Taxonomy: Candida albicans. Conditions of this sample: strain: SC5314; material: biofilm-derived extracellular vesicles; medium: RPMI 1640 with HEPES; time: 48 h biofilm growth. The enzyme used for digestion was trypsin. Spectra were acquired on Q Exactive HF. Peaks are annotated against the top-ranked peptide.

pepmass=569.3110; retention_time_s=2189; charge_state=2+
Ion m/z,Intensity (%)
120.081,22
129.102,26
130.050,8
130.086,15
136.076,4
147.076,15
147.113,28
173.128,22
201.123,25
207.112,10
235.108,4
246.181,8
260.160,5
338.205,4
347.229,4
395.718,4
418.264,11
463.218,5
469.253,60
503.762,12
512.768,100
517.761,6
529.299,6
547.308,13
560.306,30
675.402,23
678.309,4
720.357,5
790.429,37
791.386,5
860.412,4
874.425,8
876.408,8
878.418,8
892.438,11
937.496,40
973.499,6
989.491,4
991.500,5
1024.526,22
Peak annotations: y1 = 147.11, y2 = 246.18, y3 = 347.23, y4 = 418.26, y5 = 547.31, y6 = 675.40, y6++ = 338.21, y7 = 790.43, y7++ = 395.72, y8 = 937.50, y8++ = 469.25, y9 = 1024.53, y9++ = 512.77, b2 = 201.12, b4 = 463.22, b6 = 720.36, b7 = 791.39, b8 = 892.44, b9 = 991.50, y1-H2O = 129.10, y1-NH3 = 130.09, y5-H2O = 529.30, y9-H2O++ = 503.76, b8-H2O = 874.43, b9-H2O = 973.50, a2 = 173.13, precursor-H2O++ = 560.31, SF-CO internal = 207.11, SF internal = 235.11, imm(F) = 120.08
Suggested sequence: LSFDKEATVK (prob. 0.99)
Modified residues: none; Chemical formula: C51H84N12O17; Theoretical neutral mass: 1136.6077 Da; Bond coverage: 9 of 9; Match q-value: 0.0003; Protein match: Transaldolase (TAL1, Q5A017); Protein's organism: Candida albicans; Neutral mass: 1136.607 Da; Stretches of unproven order: none